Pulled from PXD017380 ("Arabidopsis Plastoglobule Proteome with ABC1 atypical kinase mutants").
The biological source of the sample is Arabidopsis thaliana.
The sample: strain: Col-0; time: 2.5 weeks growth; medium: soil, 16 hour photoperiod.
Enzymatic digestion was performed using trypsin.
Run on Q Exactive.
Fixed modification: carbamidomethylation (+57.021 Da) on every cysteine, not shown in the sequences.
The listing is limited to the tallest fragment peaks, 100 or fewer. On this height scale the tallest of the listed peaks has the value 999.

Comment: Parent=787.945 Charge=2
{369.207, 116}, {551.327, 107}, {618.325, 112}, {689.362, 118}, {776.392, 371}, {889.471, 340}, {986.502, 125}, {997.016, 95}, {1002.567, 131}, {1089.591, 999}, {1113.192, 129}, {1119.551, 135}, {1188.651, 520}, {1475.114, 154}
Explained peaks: {"618.325": "y6", "689.362": "y7", "776.392": "y8", "889.471": "y9", "1002.567": "y10", "1089.591": "y11", "1188.651": "y12", "369.207": "b4-H2O"}
Top hit: TATLVSIISALADSGR, 90%
Chemical formula: C67H119N19O24 | Calculated monoisotopic mass: 1573.8675 Da | Share of listed intensity explained: 78% | Bonds covered: 7 of 15 | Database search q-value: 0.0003 | Neutral mass: 1573.875 Da | Order taken from the database: T1-L4, L11-R16